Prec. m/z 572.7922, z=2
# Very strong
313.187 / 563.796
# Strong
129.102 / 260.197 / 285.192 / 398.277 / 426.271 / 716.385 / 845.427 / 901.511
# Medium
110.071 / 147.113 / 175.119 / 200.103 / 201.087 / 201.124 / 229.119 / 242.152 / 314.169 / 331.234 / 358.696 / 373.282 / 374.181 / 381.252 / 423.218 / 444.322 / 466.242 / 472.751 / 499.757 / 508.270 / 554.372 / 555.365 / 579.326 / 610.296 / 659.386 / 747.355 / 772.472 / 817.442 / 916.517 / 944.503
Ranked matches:
1. EAVEHIYRQ [near certain, 99%]
Chemical formula: C50H77N15O16; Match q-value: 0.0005; Source protein: DNA-directed RNA polymerase subunit beta (rpoB, F0RA30); Protein positions: 321-329; Species: Cellulophaga lytica; Precursor neutral mass: 1143.570 Da; Cleavage: one end was not made by the enzyme; Order not fixed by the main ion series: Y7-R8
Annotated peaks: 716.385: y5, 845.427: y6, 579.326: y4, 466.242: y3, 201.087: b2, 358.696: y5++, 944.503: y7, 508.270: y8++, 472.751: y7++, 110.071: imm. H, 423.218: y6++, 499.757: b8++

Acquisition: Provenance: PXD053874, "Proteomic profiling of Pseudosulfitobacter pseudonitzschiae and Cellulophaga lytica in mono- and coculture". Species listed for the study: Cellulophaga lytica and Pseudosulfitobacter pseudonitzschiae. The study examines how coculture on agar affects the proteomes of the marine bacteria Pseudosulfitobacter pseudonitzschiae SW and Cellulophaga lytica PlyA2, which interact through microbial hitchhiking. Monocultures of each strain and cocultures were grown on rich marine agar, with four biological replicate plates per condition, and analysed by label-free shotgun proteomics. Sample details: material: cells from agar colonies; medium: RMAR agar (1.2% agar). The sample was digested using trypsin. Fragmentation by HCD; spectra measured on Orbitrap Exploris 480.